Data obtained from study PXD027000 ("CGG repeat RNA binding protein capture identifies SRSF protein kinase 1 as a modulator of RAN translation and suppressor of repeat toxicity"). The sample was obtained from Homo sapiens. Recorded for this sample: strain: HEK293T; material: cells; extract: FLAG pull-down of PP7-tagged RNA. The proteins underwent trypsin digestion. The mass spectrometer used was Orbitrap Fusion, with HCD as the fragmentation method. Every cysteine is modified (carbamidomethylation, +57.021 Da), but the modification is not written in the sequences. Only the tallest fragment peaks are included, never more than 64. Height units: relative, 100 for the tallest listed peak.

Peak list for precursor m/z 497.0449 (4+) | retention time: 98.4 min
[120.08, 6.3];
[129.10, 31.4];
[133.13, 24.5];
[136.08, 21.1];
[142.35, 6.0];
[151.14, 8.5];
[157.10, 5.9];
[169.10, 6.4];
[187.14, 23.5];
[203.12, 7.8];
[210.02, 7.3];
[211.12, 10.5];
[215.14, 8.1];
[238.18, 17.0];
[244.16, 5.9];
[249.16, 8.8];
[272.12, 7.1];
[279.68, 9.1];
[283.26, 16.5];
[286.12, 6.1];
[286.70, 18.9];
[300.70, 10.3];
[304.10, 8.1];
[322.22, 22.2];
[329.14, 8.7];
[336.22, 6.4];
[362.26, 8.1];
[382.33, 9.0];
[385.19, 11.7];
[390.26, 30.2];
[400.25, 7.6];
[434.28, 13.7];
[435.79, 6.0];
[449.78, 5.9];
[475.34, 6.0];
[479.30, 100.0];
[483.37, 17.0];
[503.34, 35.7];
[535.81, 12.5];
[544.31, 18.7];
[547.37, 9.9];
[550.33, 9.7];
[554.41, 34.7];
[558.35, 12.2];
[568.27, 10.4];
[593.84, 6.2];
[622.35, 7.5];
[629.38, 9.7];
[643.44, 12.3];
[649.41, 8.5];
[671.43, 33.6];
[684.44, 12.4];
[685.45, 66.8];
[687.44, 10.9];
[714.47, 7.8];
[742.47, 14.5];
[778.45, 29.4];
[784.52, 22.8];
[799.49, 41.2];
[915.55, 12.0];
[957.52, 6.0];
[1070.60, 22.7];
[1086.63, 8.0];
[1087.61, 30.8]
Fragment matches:
  151.14 y1 +K(+4.03)
  283.26 y2 +K(+4.03)
  382.33 y3 +V
  483.37 y4 +T
  554.41 y5 +A
  685.45 y6 +M
  784.52 y7 +V
  915.55 y8 +M
  1087.61 y10 +GD
  544.31 y10^2
  593.84 y11^2 +V
  622.35 y12^2 +G
  390.26 b3 +LNR(+6.02)
  503.34 b4 +L
  300.70 b5^2 +P
  671.43 b6 +A
  336.22 b6^2
  742.47 b7 +A
  799.49 b8 +G
  400.25 b8^2
  449.78 b9^2 +V
  1070.60 b11 +GD
  535.81 b11^2
  133.13 y1-H2O
  362.26 a3
  475.34 a4
  643.44 a6
  714.47 a7
  129.10 int GV-CO
  157.10 int GV
  169.10 int PA
  272.12 int VGD
  304.10 int GDM
  329.14 int GVGD
Possible identities:
1. LNR(+6.02)LPAAGVGDMVMATVK(+4.03)K(+4.03) | 99%
Modifications: a heavy SILAC label on R3, a SILAC label on K18 and a SILAC label on K19 | Elemental formula: C79[13C]6H143[2H]8N25O24S2 | Matched intensity: 58% | Bonds covered: 15 of 18 | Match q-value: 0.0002 | Organism: Homo sapiens